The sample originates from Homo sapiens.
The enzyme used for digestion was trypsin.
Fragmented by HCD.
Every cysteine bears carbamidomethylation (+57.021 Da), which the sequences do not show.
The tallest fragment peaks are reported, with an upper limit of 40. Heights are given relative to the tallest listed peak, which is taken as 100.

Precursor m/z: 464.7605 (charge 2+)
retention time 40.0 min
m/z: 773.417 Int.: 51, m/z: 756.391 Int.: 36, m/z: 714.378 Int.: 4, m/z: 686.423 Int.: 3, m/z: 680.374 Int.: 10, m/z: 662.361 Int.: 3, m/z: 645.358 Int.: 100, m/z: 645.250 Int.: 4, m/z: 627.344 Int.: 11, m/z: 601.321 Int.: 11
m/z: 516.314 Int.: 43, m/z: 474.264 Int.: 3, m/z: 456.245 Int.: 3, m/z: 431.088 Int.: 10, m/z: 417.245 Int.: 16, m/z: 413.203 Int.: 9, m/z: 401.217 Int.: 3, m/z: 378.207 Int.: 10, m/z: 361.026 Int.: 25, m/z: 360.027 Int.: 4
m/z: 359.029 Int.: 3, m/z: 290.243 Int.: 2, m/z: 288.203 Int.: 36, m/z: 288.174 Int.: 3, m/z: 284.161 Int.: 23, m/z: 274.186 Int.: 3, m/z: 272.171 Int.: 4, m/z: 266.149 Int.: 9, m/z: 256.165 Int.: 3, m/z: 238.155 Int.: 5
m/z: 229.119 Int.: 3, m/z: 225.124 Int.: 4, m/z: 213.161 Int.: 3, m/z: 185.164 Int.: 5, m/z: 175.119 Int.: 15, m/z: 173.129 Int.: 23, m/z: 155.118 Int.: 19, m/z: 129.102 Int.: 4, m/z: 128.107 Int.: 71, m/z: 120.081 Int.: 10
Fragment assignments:
- y1, 175.119
- y2, 288.203
- y3, 417.245
- y4, 516.314
- y5, 645.358
- y6, 773.417
- b2, 284.161
- b3, 413.203
- y5-18, 627.344
- y6-17, 756.391
- y6-18^2+, 378.207
- b2-18, 266.149
- a1, 128.107
- a2, 256.165
- prec-17^2+, 456.245
- int. EV, 229.119
Putative peptide: (ac)-LQEVEIR, probability 98%
Formula: C40H69N11O14
Calculated mass: 927.5025 Da
Precursor neutral mass: 927.506 Da